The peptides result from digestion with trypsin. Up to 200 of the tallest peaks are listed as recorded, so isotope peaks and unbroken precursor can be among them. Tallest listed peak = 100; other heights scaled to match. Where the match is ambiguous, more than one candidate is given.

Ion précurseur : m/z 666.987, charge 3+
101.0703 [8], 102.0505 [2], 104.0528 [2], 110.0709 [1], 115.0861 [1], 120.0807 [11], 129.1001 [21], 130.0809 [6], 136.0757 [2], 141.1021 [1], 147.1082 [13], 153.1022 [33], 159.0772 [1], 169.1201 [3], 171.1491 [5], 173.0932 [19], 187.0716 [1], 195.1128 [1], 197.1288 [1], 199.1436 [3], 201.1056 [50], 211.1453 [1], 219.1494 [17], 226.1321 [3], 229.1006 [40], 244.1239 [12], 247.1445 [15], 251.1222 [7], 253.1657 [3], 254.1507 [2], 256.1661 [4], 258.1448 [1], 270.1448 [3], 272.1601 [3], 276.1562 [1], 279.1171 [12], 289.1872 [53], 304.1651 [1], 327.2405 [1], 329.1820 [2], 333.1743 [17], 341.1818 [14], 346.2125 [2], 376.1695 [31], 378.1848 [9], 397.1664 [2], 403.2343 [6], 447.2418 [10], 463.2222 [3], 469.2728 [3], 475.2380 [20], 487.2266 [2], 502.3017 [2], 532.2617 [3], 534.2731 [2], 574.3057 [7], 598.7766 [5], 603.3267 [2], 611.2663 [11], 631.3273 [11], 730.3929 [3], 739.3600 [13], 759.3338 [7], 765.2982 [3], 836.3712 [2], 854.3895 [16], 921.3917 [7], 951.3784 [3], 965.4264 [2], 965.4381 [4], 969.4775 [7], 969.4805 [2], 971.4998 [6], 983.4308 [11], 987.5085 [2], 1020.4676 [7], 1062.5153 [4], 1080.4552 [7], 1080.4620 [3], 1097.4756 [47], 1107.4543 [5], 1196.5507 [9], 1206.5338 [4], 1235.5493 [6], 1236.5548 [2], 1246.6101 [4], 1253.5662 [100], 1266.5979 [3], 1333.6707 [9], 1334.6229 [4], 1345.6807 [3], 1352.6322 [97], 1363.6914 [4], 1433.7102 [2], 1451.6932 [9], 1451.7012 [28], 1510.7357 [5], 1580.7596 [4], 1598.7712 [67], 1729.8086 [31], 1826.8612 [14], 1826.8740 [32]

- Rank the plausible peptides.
  TAPMFVVGVNEDKYN(+0.98)GEK - confident

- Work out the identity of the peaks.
  104.0528  M immonium
120.0807  F immonium
136.0757  Y immonium
159.0772  internal GE-CO
171.1491  internal VV-CO
173.0932  b2
187.0716  internal GE
199.1436  internal VV
201.1056  internal PM-CO
219.1494  internal FV-CO
229.1006  internal PM
247.1445  internal FV
251.1222  internal MF-CO
256.1661  internal VVG
258.1448  y2-H2O
270.1448  b3
276.1562  y2
279.1171  internal MF
333.1743  y3
346.2125  internal FVV
376.1695  internal PMF
378.1848  internal MFV
403.2343  internal FVVG
475.2380  internal PMFV
574.3057  internal PMFVV
598.7766  y10²⁺
611.2663  y5
631.3273  internal PMFVVG
739.3600  y6
836.3712  y7-H2O
854.3895  y7
965.4264  y8-H2O
983.4308  y8
1080.4552  y9-NH3
1097.4756  y9
1196.5507  y10
1235.5493  y11-H2O
1236.5548  y11-H2O M+1
1253.5662  y11
1334.6229  y12-H2O
1352.6322  y12
1451.7012  y13
1580.7596  y14-H2O
1598.7712  y14
1729.8086  y15
1826.8612  y16

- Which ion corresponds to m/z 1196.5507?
  For m/z 1196.5507, the assignment is y10: the last 10 residues (VNEDKYNGEK), charge 1+.

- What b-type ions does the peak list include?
  b2 and b3.

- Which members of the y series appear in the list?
  y2, y3, y5, y6, y7, y8, y9, y10, y11, y12, y13, y14, y15 and y16.